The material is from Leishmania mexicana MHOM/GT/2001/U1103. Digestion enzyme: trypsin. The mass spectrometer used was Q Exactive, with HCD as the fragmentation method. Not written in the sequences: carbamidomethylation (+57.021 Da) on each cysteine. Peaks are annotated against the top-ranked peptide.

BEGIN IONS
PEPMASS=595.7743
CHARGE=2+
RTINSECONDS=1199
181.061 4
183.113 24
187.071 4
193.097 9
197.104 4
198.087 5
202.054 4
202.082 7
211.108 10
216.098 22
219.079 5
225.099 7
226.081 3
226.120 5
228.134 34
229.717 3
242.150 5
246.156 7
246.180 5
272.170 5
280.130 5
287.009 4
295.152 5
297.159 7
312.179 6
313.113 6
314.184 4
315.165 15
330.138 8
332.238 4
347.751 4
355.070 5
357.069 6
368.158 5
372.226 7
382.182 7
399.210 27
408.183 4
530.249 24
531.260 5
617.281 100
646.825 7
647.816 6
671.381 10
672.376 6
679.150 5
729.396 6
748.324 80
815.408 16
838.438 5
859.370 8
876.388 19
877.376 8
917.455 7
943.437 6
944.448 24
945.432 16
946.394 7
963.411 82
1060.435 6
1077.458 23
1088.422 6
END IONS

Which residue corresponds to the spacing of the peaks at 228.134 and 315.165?
The step is 87.031; serine (S) has residue mass 87.032 and matches it.

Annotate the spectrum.
617.28 y5, 963.41 y8, 748.32 y6, 228.13 b2, 399.21 y3, 530.25 y4, 1077.46 y9, 216.10 internal SQ, 876.39 y7, 315.17 b3, 211.11 b2-NH3, 330.14 internal NSQ, 297.16 b3-H2O, 946.39 y8-NH3, 202.08 internal NS, 382.18 y3-NH3, 225.10 internal SH, 312.18 y2, 1060.44 y9-NH3, 295.15 y2-NH3, 219.08 internal MS, 198.09 internal SQ-H2O, 197.10 internal SH-CO

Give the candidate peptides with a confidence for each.
INSQMSMSHR
Estimated confidence: firm